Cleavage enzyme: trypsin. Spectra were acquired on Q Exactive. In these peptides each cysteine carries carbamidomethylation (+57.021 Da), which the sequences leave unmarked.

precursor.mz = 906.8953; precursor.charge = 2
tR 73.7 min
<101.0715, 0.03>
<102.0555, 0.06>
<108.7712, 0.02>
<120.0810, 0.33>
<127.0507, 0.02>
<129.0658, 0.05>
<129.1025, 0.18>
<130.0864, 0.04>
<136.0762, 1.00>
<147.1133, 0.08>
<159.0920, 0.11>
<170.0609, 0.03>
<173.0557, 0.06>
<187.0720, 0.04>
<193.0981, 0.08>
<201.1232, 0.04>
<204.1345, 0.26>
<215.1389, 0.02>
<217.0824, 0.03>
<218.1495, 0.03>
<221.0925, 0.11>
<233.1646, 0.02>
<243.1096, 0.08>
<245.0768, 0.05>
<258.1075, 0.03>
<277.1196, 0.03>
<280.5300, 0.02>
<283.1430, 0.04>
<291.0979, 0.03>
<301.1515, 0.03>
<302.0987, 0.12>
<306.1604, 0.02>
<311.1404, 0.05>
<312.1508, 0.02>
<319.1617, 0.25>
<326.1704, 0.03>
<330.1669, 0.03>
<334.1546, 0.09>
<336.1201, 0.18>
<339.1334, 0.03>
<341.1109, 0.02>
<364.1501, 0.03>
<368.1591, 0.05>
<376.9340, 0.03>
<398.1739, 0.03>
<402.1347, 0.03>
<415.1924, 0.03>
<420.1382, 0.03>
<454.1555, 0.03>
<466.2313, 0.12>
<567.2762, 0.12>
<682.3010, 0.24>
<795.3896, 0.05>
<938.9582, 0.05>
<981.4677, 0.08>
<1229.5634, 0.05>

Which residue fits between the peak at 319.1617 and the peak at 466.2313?
Taking the difference yields 147.0696, in agreement with phenylalanine (F), residue mass 147.0684.

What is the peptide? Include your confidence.
YGDEGYFWIDTFDGK
Confidence in the match: confident
Other candidates: none close

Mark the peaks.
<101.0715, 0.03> [unassigned]
<102.0555, 0.06> [Imm-E]
<108.7712, 0.02> [unassigned]
<120.0810, 0.33> [Imm-F]
<127.0507, 0.02> [unassigned]
<129.0658, 0.05> [unassigned]
<129.1025, 0.18> [y1-H2O]
<130.0864, 0.04> [y1-NH3]
<136.0762, 1.00> [Imm-Y]
<147.1133, 0.08> [y1]
<159.0920, 0.11> [Imm-W]
<170.0609, 0.03> [unassigned]
<173.0557, 0.06> [internal GD]
<187.0720, 0.04> [internal EG]
<193.0981, 0.08> [a2]
<201.1232, 0.04> [unassigned]
<204.1345, 0.26> [y2]
<215.1389, 0.02> [unassigned]
<217.0824, 0.03> [internal DT]
<218.1495, 0.03> [unassigned]
<221.0925, 0.11> [b2]
<233.1646, 0.02> [unassigned]
<243.1096, 0.08> [unassigned]
<245.0768, 0.05> [internal DE]
<258.1075, 0.03> [unassigned]
<277.1196, 0.03> [unassigned]
<280.5300, 0.02> [unassigned]
<283.1430, 0.04> [internal YF-CO]
<291.0979, 0.03> [unassigned]
<301.1515, 0.03> [y3-H2O]
<302.0987, 0.12> [internal GDE]
<306.1604, 0.02> [internal FW-CO]
<311.1404, 0.05> [internal YF]
<312.1508, 0.02> [unassigned]
<319.1617, 0.25> [y3]
<326.1704, 0.03> [unassigned]
<330.1669, 0.03> [internal IDT]
<334.1546, 0.09> [internal FW]
<336.1201, 0.18> [b3]
<339.1334, 0.03> [unassigned]
<341.1109, 0.02> [unassigned]
<364.1501, 0.03> [internal DTF]
<368.1591, 0.05> [internal GYF]
<376.9340, 0.03> [unassigned]
<398.1739, 0.03> [unassigned]
<402.1347, 0.03> [unassigned]
<415.1924, 0.03> [unassigned]
<420.1382, 0.03> [unassigned]
<454.1555, 0.03> [unassigned]
<466.2313, 0.12> [y4]
<567.2762, 0.12> [y5]
<682.3010, 0.24> [y6]
<795.3896, 0.05> [y7]
<938.9582, 0.05> [unassigned]
<981.4677, 0.08> [y8]
<1229.5634, 0.05> [unassigned]

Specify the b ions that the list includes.
b2 and b3.

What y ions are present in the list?
y1, y2, y3, y4, y5, y6, y7 and y8.

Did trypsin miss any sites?
Zero.